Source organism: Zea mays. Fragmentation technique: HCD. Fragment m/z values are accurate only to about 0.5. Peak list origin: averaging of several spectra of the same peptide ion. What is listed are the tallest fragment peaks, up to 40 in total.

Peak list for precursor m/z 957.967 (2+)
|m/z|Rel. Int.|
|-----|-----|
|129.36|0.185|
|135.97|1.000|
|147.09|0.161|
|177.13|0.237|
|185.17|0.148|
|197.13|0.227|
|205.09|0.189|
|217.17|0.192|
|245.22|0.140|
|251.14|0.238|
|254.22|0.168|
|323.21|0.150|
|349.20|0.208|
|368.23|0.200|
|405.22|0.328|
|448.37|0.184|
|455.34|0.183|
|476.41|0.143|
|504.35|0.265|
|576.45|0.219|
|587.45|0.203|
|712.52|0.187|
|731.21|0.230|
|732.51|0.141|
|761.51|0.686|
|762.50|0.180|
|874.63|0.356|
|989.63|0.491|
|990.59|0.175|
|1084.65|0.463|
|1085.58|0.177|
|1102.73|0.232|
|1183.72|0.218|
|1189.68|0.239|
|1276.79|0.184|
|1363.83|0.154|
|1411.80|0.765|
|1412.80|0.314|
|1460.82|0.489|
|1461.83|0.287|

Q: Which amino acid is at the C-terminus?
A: Lysine, symbol K.

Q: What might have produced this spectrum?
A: GFYSPSSSIDIGQGAVAMK, confident, 99%

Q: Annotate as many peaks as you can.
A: immonium Y = 135.97; y1 = 147.09; a2 = 177.13; b2 = 205.09; y3 = 349.20; b3 = 368.23; y4 = 448.37; b4 = 455.34; y6 = 576.45; y15(2+) = 731.21; y8 = 761.51; y8 M+1 = 762.50; y9 = 874.63; y10 = 989.63; y10 M+1 = 990.59; y11-H2O = 1084.65; y11-H2O M+1 = 1085.58; y11 = 1102.73; y12 = 1189.68; y13 = 1276.79; y14 = 1363.83; y15 = 1460.82; y15 M+1 = 1461.83